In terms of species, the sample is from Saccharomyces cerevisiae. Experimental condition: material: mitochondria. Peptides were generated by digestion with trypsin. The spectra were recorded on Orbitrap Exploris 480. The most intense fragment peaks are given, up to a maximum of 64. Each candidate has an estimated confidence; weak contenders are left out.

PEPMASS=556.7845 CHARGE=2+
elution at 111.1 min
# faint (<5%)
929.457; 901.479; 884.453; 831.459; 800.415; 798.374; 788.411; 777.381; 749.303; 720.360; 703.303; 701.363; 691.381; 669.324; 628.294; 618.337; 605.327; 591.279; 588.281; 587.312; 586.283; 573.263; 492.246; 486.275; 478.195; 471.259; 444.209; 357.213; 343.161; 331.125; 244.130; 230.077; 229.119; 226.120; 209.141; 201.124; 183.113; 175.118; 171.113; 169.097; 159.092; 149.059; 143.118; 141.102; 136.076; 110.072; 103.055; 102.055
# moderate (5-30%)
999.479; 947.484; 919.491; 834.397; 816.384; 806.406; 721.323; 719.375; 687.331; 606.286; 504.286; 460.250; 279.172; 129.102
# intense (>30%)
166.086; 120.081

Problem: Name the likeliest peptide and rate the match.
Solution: LDKFTDGGLF
How sure: very strong, 99%

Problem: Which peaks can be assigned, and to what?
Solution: 120.08 = F immonium; 143.12 = int. GL-CO; 166.09 = y1; 171.11 = int. GL; 201.12 = a2; 229.12 = b2; 230.08 = int. DGG; 244.13 = int. DK; 279.17 = y2; 331.13 = int. TDGG; 343.16 = int. DGGL; 357.21 = b3; 486.28 = b4-H2O; 492.25 = int. DKFT; 504.29 = b4; 587.31 = b5-H2O; 591.28 = y6-H2O; 605.33 = b5; 720.36 = b6; 777.38 = b7; 806.41 = a8; 816.38 = b8-H2O; 834.40 = b8; 884.45 = y8; 919.49 = a9; 929.46 = b9-H2O; 947.48 = b9; 999.48 = y9

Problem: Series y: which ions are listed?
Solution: y1, y2, y8 and y9.

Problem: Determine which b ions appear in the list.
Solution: b2, b3, b4, b5, b6, b7, b8 and b9.